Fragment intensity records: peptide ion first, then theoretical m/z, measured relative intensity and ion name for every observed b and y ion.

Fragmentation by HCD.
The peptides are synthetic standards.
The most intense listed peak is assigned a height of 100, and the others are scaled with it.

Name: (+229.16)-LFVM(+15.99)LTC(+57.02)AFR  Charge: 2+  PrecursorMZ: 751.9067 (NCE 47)
{175.119, 59} [y1]
{322.187, 12} [y2]
{343.254, 100} [b1]
{393.224, 14} [y3]
{490.323, 69} [b2]
{553.255, 22} [y4]
{589.391, 46} [b3]
{654.303, 6} [y5]
{736.427, 7} [b4]
{767.387, 12} [y6]

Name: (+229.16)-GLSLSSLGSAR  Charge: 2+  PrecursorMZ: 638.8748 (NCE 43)
{175.119, 100} [y1]
{246.156, 14} [y2]
{287.192, 56} [b1]
{333.188, 10} [y3]
{390.210, 13} [y4]
{400.276, 35} [b2]
{487.308, 61} [b3]
{503.294, 12} [y5]
{590.326, 11} [y6]
{600.392, 30} [b4]
{677.358, 17} [y7]
{687.424, 35} [b5]
{774.456, 46} [b6]
{790.442, 12} [y8]
{877.474, 21} [y9]
{887.540, 7} [b7]
{944.561, 11} [b8]
{990.558, 5} [y10]
{1031.593, 7} [b9]

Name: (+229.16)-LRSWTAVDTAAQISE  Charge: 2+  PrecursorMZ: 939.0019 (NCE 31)
{148.060, 5} [y1]
{235.092, 18} [y2]
{343.254, 2} [b1]
{348.177, 6} [y3]
{476.235, 4} [y4]
{499.355, 2} [b2]
{522.314, 5} [b7++]
{579.827, 52} [b8++]
{630.351, 19} [b9++]
{665.869, 37} [b10++]
{701.388, 46} [b11++]
{719.357, 1} [y7]
{765.417, 100} [b12++]
{772.467, 2} [b4]
{821.959, 17} [b13++]
{865.475, 10} [b14++]
{873.514, 3} [b5]
{944.552, 3} [b6]
{1043.620, 6} [b7]
{1158.647, 10} [b8]
{1259.695, 2} [b9]
{1330.732, 4} [b10]
{1401.769, 7} [b11]
{1529.827, 4} [b12]

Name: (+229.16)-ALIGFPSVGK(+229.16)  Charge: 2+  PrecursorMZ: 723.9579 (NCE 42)
{301.207, 96} [b1]
{358.729, 1} [y5++]
{376.276, 20} [y1]
{414.291, 100} [b2]
{433.297, 46} [y2]
{527.375, 37} [b3]
{532.366, 16} [y3]
{584.397, 62} [b4]
{619.398, 12} [y4]
{716.450, 83} [y5]
{731.465, 26} [b5]
{863.519, 10} [y6]
{915.550, 4} [b7]
{920.540, 23} [y7]
{1014.619, 2} [b8]
{1033.624, 8} [y8]
{1146.708, 3} [y9]

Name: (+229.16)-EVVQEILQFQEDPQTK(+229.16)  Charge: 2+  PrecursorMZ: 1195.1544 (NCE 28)
{359.213, 6} [b1]
{376.276, 9} [y1]
{458.281, 8} [b2]
{477.323, 6} [y2]
{557.350, 12} [b3]
{685.408, 10} [b4]
{702.435, 100} [y4]
{814.451, 18} [b5]
{817.462, 11} [y5]
{927.535, 23} [b6]
{946.504, 6} [y6]
{1040.619, 22} [b7]
{1074.563, 10} [y7]
{1168.677, 21} [b8]
{1221.631, 17} [y8]
{1315.746, 8} [b9]
{1349.690, 10} [y9]
{1443.804, 4} [b10]
{1462.774, 13} [y10]
{1572.847, 4} [b11]
{1575.858, 4} [y11]
{1687.874, 15} [b12]
{1704.901, 2} [y12]

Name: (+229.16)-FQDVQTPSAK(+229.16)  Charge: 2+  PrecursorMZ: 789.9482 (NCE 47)
{376.276, 25} [y1]
{377.239, 38} [b1]
{447.313, 13} [y2]
{505.297, 19} [b2]
{534.345, 9} [y3]
{620.324, 100} [b3]
{631.398, 32} [y4]
{719.393, 13} [b4]
{732.445, 4} [y5]
{847.451, 9} [b5]
{860.504, 2} [y6]
{948.499, 1} [b6]

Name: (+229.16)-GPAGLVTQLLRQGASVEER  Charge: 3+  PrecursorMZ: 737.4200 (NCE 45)
{175.119, 100} [y1]
{287.192, 31} [b1]
{304.162, 88} [y2]
{384.244, 3} [b2]
{433.204, 6} [y3]
{455.282, 13} [b3]
{512.303, 78} [b4]
{516.265, 2} [y9++]
{532.273, 4} [y4]
{619.305, 8} [y5]
{625.387, 94} [b5]
{668.419, 7} [b11++]
{690.342, 6} [y6]
{693.378, 2} [y12++]
{724.456, 44} [b6]
{732.448, 2} [b12++]
{743.902, 2} [y13++]
{747.363, 24} [y7]
{760.959, 3} [b13++]
{793.436, 2} [y14++]
{796.478, 9} [b14++]
{825.503, 17} [b7]
{839.994, 11} [b15++]
{849.979, 2} [y15++]
{878.489, 5} [y16++]
{889.528, 2} [b16++]
{914.008, 4} [y17++]
{953.562, 21} [b8]
{954.049, 5} [b17++]
{962.534, 6} [y18++]
{1018.570, 9} [b18++]
{1066.646, 10} [b9]
{1179.730, 4} [b10]

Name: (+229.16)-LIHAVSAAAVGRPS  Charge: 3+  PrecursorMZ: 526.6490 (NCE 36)
{203.103, 7} [y2]
{297.202, 100} [b3++]
{329.188, 1} [y7++]
{332.721, 59} [b4++]
{343.254, 7} [b1]
{382.255, 12} [b5++]
{416.225, 10} [y4]
{425.771, 15} [b6++]
{456.338, 37} [b2]
{461.290, 6} [b7++]
{496.808, 7} [b8++]
{515.294, 11} [y5]
{532.327, 2} [b9++]
{586.331, 22} [y6]
{593.397, 15} [b3]
{657.368, 20} [y7]
{664.434, 9} [b4]
{728.405, 14} [y8]
{763.503, 1} [b5]
{815.437, 36} [y9]
{914.505, 8} [y10]
{985.543, 3} [y11]

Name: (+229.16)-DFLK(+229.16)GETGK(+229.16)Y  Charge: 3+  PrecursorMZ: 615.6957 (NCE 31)
{345.197, 47} [b1]
{481.807, 40} [b4++]
{492.266, 13} [b2]
{510.318, 13} [b5++]
{539.339, 7} [y2]
{574.839, 60} [b6++]
{596.361, 27} [y3]
{605.350, 20} [b3]
{620.869, 40} [y7++]
{625.363, 27} [b7++]
{677.411, 33} [y8++]
{697.408, 47} [y4]
{750.945, 100} [y9++]
{826.451, 7} [y5]
{883.472, 40} [y6]

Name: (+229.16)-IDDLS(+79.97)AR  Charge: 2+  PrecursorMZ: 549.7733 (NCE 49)
{175.119, 100} [y1]
{246.156, 18} [y2]
{343.254, 20} [b1]
{458.281, 41} [b2]
{573.308, 74} [b3]
{686.392, 4} [b4]

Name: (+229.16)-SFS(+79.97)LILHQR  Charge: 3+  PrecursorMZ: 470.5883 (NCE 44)
{175.119, 69} [y1]
{220.622, 50} [y3++]
{277.164, 6} [y4++]
{303.178, 59} [y2]
{317.202, 59} [b1]
{440.236, 99} [y3]
{464.271, 49} [b2]
{553.320, 100} [y4]
{666.405, 17} [y5]

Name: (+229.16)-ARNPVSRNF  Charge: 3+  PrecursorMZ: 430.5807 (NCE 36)
{166.086, 11} [y1]
{229.158, 70} [b2++]
{280.129, 6} [y2]
{286.179, 40} [b3++]
{301.207, 20} [b1]
{334.706, 11} [b4++]
{360.195, 10} [y6++]
{384.240, 30} [b5++]
{427.756, 26} [b6++]
{457.308, 13} [b2]
{495.267, 6} [y8++]
{505.806, 7} [b7++]
{523.262, 100} [y4]
{571.351, 3} [b3]
{622.331, 40} [y5]
{719.383, 79} [y6]
{767.473, 3} [b5]
{833.426, 20} [y7]
{854.505, 3} [b6]